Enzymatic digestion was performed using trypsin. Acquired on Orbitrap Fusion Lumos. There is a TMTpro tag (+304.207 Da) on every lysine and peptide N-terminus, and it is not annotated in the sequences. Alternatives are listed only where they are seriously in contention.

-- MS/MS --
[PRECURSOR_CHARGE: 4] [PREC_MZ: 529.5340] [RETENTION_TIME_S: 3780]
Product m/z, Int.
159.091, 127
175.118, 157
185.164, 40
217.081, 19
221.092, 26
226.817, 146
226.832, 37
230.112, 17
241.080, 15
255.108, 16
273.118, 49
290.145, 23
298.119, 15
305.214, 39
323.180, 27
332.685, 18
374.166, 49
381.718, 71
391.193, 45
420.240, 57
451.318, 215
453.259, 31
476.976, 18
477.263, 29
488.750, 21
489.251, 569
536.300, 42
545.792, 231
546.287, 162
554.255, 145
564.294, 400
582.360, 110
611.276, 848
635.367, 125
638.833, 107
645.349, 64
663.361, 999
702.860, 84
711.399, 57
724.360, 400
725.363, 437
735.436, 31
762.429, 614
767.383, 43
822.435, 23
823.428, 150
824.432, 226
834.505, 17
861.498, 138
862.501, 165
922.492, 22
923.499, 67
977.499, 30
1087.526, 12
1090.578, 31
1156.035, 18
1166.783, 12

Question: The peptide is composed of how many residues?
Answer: It contains 12 residues.

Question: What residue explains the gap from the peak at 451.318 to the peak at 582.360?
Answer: The residue matching the gap of 131.042 is methionine (M), residue mass 131.040.

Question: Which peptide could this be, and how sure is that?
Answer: {"TREGNDLWQEMK": "near certain"}

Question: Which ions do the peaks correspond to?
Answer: {"imm(W)": 159.091, "cleaved tag": 305.214, "y1": 451.318, "b6^2": 489.251, "b7^2": 545.792, "y2": 582.360, "b8^2": 638.833, "b9^2": 702.860, "y3": 711.399, "b10^2": 767.383, "y4-NH3": 822.435, "b6": 977.499, "b7": 1090.578}
Probably mixed in: DGSVVVLGYTDR, 3+, precursor 528.96. Ions: y1 175.118, y2 290.145, y3 391.193, b2 477.263, y4 554.255, b3 564.294, y5 611.276, b4 663.361, y6 724.360, b5 762.429, y7 823.428, b6 861.498, y8 922.492